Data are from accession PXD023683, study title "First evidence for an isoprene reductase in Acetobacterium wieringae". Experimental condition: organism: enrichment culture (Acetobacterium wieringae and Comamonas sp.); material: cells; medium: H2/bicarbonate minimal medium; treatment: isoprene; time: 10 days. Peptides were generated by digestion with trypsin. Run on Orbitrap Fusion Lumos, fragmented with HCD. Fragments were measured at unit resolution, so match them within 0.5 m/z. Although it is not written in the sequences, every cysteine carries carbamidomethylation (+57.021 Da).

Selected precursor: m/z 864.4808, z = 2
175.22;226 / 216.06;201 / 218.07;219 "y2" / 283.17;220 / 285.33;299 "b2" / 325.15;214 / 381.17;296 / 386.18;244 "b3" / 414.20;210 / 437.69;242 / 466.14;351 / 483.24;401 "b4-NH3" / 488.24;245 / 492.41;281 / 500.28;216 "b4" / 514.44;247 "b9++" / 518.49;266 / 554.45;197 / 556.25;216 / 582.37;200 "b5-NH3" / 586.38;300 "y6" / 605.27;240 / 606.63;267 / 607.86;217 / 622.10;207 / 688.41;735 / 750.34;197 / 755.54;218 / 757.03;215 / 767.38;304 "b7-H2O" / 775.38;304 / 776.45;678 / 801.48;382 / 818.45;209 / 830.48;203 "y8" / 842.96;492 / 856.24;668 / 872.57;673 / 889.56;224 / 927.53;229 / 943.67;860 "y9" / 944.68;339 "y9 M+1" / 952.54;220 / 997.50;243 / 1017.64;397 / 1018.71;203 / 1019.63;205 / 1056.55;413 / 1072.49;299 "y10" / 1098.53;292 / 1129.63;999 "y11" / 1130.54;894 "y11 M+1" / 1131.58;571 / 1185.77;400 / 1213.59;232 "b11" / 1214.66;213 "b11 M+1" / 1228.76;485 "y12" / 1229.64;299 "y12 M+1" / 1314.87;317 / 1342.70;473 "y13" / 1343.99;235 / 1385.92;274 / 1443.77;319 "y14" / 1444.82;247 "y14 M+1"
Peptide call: (carb)-KITNVGELEDALALAK
P(correct): 80%
Lower-ranked matches: none
Precursor neutral mass: 1726.947 Da